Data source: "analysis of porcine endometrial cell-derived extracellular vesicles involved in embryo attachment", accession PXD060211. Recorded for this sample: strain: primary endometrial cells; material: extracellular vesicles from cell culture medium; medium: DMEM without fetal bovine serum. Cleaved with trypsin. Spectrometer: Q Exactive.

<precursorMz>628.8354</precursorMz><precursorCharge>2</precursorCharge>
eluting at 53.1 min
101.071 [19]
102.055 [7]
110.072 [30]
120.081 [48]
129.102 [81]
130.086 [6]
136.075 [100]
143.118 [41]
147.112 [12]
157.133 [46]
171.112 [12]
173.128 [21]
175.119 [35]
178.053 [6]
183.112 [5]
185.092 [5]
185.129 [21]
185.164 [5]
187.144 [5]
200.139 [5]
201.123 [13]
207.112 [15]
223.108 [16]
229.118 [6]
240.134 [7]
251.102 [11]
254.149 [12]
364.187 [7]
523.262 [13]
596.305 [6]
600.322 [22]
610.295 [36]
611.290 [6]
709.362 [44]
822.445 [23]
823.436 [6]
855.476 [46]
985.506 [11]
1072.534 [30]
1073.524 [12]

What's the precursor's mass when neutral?
1255.656 Da, found by subtracting 1.00728 from the m/z and multiplying the difference by 2.

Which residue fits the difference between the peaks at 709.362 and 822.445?
They sit 113.083 apart, and that matches leucine or isoleucine (L/I) (residue mass 113.084).

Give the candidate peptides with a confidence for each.
AISYLVSGYQR
Match confidence: 0.99

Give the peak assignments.
175.119: y1
523.262: y4
610.295: y5
709.362: y6
822.445: y7
985.506: y8
1072.534: y9
185.129: b2
254.149: b3-18
157.133: a2
173.128: int. IS-28
183.112: int. IS-18
201.123: int. IS
223.108: int. SY-28
251.102: int. SY
364.187: int. ISY
101.071: imm(Q)
136.075: imm(Y)

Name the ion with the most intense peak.
It is imm(Y) at m/z 136.075: the immonium ion of tyrosine.

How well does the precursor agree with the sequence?
Theoretical m/z = 628.8353, thus error = +0.1 ppm.

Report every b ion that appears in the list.
b2.